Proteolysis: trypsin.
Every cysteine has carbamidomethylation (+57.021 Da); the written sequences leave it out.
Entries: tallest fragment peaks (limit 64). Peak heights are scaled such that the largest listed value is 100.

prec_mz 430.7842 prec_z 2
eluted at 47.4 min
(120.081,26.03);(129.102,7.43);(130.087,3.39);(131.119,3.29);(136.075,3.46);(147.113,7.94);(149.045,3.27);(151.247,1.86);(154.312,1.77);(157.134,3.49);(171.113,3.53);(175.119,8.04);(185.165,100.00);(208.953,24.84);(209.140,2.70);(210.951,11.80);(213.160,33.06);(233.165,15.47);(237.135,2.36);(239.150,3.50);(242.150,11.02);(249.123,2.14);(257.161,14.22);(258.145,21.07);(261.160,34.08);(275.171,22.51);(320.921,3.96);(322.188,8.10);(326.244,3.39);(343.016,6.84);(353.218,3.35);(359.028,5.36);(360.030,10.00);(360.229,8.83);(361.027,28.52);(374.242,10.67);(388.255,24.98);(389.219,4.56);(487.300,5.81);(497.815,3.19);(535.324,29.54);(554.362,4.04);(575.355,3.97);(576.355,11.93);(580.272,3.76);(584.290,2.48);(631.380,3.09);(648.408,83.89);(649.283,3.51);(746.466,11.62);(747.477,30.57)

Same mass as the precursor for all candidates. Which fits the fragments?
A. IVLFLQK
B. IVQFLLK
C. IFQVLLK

Candidate A. Matching the b and y ions to the spectrum gives 9 for A, 5 for B and 5 for C.

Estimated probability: 0.99
Interpreted peaks:
147.11 y1 +K
275.17 y2 +Q
388.26 y3 +L
535.32 y4 +F
648.41 y5 +L
747.48 y6 +V
374.24 y6++
213.16 b2 +IV
326.24 b3 +L
129.10 y1-H2O
130.09 y1-NH3
257.16 y2-H2O
258.15 y2-NH3
631.38 y5-NH3
185.17 a2
233.17 int. LF-CO
242.15 int. LQ
261.16 int. LF
360.23 int. VLF
389.22 int. FLQ
120.08 imm(F)